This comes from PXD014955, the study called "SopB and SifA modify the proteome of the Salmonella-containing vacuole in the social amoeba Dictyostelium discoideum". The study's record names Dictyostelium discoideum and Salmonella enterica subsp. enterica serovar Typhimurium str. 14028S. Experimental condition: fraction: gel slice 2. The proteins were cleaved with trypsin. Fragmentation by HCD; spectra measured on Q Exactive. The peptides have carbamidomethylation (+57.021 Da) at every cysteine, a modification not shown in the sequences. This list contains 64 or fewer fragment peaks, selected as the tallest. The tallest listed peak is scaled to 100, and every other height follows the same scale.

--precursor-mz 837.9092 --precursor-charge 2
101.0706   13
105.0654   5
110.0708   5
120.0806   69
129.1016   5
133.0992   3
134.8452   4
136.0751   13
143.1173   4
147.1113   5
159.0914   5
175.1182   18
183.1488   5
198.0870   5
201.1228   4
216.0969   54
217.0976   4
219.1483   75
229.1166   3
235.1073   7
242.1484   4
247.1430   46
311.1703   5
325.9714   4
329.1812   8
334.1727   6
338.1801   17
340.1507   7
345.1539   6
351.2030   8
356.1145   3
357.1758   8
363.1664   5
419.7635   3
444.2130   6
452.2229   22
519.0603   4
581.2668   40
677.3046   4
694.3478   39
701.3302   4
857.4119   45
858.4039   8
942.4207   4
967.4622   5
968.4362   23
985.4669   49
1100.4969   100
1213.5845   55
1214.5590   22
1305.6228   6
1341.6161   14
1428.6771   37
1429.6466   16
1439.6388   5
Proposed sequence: VFSQLDQYLENYR (0.99)
Modifications: none
Calculated monoisotopic mass: 1673.8049 Da
Mass error: -0.6 ppm
Source protein: S5 DRBM domain-containing protein (DDB_G0293090, Q54CA5)
Protein's organism: Dictyostelium discoideum
Neutral mass: 1673.804 Da
Ions assigned: y1 +R 175.1182 | y2 +Y 338.1801 | y3 +N 452.2229 | y4 +E 581.2668 | y5 +L 694.3478 | y6 +Y 857.4119 | y7 +Q 985.4669 | y8 +D 1100.4969 | y9 +L 1213.5845 | y11 +SQ 1428.6771 | b2 +VF 247.1430 | b3 +S 334.1727 | y7-18 967.4622 | y7-17 968.4362 | a2 219.1483 | int(SQ-18) 198.0870 | int(LD-28) 201.1228 | int(SQ) 216.0969 | int(FS-18) 217.0976 | int(LD) 229.1166 | int(FS) 235.1073 | int(QL) 242.1484 | int(SQL-18) 311.1703 | int(SQL) 329.1812 | int(FSQ-18) 345.1539 | int(QLD) 357.1758 | int(FSQ) 363.1664 | imm Q 101.0706 | imm F 120.0806 | imm Y 136.0751